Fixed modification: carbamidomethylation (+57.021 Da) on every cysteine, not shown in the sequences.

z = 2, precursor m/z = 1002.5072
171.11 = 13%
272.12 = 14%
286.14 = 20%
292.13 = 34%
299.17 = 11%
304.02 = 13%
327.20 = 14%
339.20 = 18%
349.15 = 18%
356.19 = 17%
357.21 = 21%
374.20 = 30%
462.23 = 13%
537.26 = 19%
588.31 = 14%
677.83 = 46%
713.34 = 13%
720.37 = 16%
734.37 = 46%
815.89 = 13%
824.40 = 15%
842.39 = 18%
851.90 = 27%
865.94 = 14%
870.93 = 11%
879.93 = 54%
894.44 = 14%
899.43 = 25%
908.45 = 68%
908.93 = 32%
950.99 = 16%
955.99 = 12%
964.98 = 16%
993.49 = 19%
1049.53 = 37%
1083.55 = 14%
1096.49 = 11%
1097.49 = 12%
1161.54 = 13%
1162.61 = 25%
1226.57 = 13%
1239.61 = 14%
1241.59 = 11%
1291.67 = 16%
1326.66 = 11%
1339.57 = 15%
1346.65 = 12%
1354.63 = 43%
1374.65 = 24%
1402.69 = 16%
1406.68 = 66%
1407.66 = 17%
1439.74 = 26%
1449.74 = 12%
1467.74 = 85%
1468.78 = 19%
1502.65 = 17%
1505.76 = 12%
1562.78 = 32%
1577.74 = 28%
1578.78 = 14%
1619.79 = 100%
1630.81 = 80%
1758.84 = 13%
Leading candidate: IN[+0.9840]GVGGVDEIRDQIYQGLG
Chance of being right: 95%
PTMs: deamidation on N2
Calculated monoisotopic mass: 2002.9960 Da
Error: +1.9 ppm
Explained intensity: 69%
Bonds covered: 14 of 18
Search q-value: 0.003
Neutral mass: 2003.000 Da
Order not fixed by the main ion series: I1-G3, R11-Q13
Interpreted peaks: 171.11 y2-H2O, 272.12 internal-N[+0.9840]GV, 286.14 b3, 292.13 internal-YQ, 299.17 internal-QGL, 349.15 internal-YQG, 356.19 y4-H2O, 374.20 y4, 462.23 internal-IYQG, 537.26 y5, 677.83 b13²⁺, 713.34 b8, 734.37 b14²⁺, 842.39 b9, 870.93 b16-H2O²⁺, 879.93 b16²⁺, 899.43 b17-H2O²⁺, 908.45 b17²⁺, 955.99 b18-H2O²⁺, 964.98 b18²⁺, 993.49 prec-H2O²⁺, 1049.53 y9, 1162.61 y10, 1291.67 y11, 1326.66 a13, 1354.63 b13, 1406.68 y12, 1439.74 a14, 1449.74 b14-H2O, 1467.74 b14, 1505.76 y13, 1562.78 y14, 1619.79 y15, 1630.81 b15, 1758.84 b16

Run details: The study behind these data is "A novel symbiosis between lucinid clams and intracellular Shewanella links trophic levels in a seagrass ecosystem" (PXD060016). Recorded for this sample: organism: Loripes orbiculatus with symbionts (Candidatus Thiodiazotropha taylori, Shewanella sp.); material: gill tissue; setting: intertidal seagrass sediment. Enzyme: trypsin. Instrument: Q Exactive HF (fragmentation by HCD).